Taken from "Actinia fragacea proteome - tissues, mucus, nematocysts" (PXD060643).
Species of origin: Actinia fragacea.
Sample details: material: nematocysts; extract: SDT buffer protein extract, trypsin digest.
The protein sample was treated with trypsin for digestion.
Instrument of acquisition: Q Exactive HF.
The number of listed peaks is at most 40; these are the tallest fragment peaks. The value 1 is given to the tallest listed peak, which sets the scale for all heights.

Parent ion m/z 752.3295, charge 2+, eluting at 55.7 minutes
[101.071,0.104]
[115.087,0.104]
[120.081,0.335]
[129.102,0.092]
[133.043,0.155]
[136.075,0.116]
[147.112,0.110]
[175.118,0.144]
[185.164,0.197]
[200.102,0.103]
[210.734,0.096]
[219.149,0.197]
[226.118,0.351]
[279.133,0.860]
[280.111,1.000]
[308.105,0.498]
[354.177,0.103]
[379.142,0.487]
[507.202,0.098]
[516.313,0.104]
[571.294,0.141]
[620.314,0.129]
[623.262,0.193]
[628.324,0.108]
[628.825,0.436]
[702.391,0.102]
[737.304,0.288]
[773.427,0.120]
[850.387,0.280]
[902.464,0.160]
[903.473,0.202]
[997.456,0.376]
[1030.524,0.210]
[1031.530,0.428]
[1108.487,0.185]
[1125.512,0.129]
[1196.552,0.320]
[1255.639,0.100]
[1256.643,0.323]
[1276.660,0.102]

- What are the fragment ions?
  147.11 [y1 +K] | 623.26 [y5] | 737.30 [y6 +N] | 850.39 [y7 +L] | 997.46 [y8 +F] | 1125.51 [y9 +Q] | 1196.55 [y10 +A] | 308.11 [b2 +C[Carbamidomethyl]F] | 379.14 [b3 +A] | 507.20 [b4 +Q] | 129.10 [y1-H2O] | 1108.49 [y9-NH3] | 133.04 [a1] | 280.11 [a2] | 200.10 [internal AQ] | 101.07 [imm. Q] | 120.08 [imm. F]

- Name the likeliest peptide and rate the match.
    C[Carbamidomethyl]FAQFLNGC[Carbamidomethyl]MQK (0.99)
Likely co-fragmented peptide: FVPQQEAWIVER/2 at m/z 751.39, with 175.12 [y1] | 516.31 [y4] | 702.39 [y5] | 773.43 [y6] | 902.46 [y7] | 1030.52 [y8] | 1255.64 [y10]